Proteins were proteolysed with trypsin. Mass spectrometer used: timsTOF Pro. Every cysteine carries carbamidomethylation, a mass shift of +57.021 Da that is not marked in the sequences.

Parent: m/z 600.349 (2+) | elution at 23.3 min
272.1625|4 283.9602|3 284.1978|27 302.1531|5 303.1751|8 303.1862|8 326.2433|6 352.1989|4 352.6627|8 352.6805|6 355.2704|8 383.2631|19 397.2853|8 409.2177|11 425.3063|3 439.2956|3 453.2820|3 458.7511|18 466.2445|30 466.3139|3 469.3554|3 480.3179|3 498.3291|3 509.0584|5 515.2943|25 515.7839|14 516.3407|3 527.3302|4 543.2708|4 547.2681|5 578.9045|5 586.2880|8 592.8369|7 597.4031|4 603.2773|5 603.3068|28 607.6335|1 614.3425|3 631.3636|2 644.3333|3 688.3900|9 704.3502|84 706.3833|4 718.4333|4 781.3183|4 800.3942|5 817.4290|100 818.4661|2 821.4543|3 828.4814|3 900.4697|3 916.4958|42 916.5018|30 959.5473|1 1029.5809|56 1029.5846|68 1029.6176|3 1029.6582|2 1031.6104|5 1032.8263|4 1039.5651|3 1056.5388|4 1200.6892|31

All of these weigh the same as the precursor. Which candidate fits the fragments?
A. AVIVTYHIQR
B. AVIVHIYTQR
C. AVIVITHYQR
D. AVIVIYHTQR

Option: C; peptide: AVIVITHYQR.

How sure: 99%
Ions assigned:
b3	284.1978
y2	303.1751
IVI internal	326.2433
ITH internal	352.1989
y5++	352.6805
a4	355.2704
b4	383.2631
y6++	409.2177
y7++	458.7511
y3	466.2445
y8++	515.2943
b6	597.4031
y4	603.3068
y5	704.3502
y6-NH3	800.3942
y6	817.4290
y7	916.5018
y8	1029.5846